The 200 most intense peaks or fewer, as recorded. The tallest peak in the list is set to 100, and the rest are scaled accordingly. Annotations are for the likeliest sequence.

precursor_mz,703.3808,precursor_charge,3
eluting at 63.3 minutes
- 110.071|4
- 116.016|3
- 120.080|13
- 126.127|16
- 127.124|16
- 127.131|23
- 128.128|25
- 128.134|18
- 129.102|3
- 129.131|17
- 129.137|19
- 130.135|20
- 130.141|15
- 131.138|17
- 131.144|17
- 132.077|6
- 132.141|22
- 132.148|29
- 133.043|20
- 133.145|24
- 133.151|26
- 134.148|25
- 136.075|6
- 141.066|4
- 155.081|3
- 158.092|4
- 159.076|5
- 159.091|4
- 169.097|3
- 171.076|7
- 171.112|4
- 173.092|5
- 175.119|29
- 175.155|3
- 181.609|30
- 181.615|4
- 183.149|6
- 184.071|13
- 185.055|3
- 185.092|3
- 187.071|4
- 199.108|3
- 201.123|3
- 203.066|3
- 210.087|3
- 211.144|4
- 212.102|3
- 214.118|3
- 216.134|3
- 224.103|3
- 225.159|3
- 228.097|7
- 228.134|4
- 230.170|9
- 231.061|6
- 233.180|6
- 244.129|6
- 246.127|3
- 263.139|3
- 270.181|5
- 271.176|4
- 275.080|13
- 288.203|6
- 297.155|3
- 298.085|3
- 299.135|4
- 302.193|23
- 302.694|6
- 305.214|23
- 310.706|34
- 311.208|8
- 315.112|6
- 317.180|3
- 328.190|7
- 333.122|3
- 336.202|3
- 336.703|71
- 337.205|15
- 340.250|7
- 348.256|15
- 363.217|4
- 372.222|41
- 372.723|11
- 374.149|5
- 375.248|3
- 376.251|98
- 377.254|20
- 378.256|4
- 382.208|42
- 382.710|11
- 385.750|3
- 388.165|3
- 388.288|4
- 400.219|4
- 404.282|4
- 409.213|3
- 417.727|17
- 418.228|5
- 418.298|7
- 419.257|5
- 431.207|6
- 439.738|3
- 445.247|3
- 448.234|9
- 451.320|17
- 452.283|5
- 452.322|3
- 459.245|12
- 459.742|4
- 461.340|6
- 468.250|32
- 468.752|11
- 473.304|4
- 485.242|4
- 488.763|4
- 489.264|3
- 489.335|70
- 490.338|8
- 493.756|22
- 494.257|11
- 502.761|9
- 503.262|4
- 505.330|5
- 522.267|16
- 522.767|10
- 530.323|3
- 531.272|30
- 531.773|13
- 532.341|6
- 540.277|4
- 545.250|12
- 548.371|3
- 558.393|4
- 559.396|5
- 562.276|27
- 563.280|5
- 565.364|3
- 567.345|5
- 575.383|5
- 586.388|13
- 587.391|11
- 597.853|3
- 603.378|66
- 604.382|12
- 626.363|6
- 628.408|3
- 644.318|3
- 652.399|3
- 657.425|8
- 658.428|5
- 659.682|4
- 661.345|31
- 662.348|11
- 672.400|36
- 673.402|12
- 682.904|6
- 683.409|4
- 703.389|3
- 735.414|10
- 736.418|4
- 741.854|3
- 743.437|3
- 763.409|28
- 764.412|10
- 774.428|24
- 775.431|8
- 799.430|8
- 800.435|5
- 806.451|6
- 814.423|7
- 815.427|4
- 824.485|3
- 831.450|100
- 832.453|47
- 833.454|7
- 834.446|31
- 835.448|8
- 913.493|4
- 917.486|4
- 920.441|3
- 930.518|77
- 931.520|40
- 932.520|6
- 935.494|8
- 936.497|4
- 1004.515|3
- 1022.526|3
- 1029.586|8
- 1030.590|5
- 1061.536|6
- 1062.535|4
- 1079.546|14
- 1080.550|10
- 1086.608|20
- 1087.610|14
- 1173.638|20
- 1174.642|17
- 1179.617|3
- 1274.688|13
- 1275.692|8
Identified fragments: y1 = 175.12; y2 = 288.20; y3 = 448.23; y4 = 562.28; y5 = 661.35; y6 = 774.43; y7 = 831.45; y8 = 930.52; y9 = 1029.59; y10 = 1086.61; y11 = 1173.64; y12 = 1274.69; b1 = 376.25; b2 = 489.34; b3 = 603.38; b4 = 763.41; b5 = 834.45; b6 = 935.49; b7 = 1022.53; b8 = 1079.55; y1-17 = 158.09; y2-17 = 271.18; y3-17 = 431.21; y4-17 = 545.25; y5-17 = 644.32; y7-17 = 814.42; y8-17 = 913.49; b6-18 = 917.49; b7-18 = 1004.52; b8-18 = 1061.54; a1 = 348.26; a2 = 461.34; a3 = 575.38; a4 = 735.41; a5 = 806.45; int(AT-18) = 155.08; int(GL) = 171.11; int(AT) = 173.09; int(VN) = 214.12; int(IN) = 228.13; int(SGV) = 244.13; int(VGL) = 270.18; int(NC(cam)) = 275.08; int(C(cam)AT-18) = 315.11; int(C(cam)AT) = 333.12; int(VNC(cam)) = 374.15; int(INC(cam)) = 388.17; C(cam) immonium = 133.04; cleaved tag = 305.21; reporter = 126.13; reporter = 127.12; reporter = 127.13; reporter = 128.13; reporter = 128.13; reporter = 129.13; reporter = 129.14; reporter = 130.14; reporter = 130.14; reporter = 131.14; reporter = 131.14; reporter = 132.14; reporter = 132.15; reporter = 133.15; reporter = 133.15; reporter = 134.15; b1 isotope = 377.25; b1 2nd isotope = 378.26; b2 isotope = 490.34; y4 isotope = 563.28; b3 isotope = 604.38; y5 isotope = 662.35; a4 isotope = 736.42; b4 isotope = 764.41; y6 isotope = 775.43; y7-17 isotope = 815.43; y7 isotope = 832.45; y7 2nd isotope = 833.45; b5 isotope = 835.45; y8 isotope = 931.52; y8 2nd isotope = 932.52; b6 isotope = 936.50; y9 isotope = 1030.59; b8-18 isotope = 1062.54; b8 isotope = 1080.55; y10 isotope = 1087.61; y11 isotope = 1174.64; y12 isotope = 1275.69
Top candidate: (tmtpro)-AINC(cam)ATSGVVGLVNC(cam)LR, 99%
Chemical formula: C82[13C]7H155N25[15N]2O27S2 | Share of listed intensity explained: 61% | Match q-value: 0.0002 | Protein: Fatty acid synthase (FASN, P49327) | Residues: 1445-1461 | Stretches of unproven order: none

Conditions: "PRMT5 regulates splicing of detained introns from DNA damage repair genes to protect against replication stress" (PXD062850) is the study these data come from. The biological source of the sample is Homo sapiens. The sample: material: Merkel cell carcinoma cells. The peptides come from proteins digested with trypsin. Acquisition: HCD on Orbitrap Eclipse.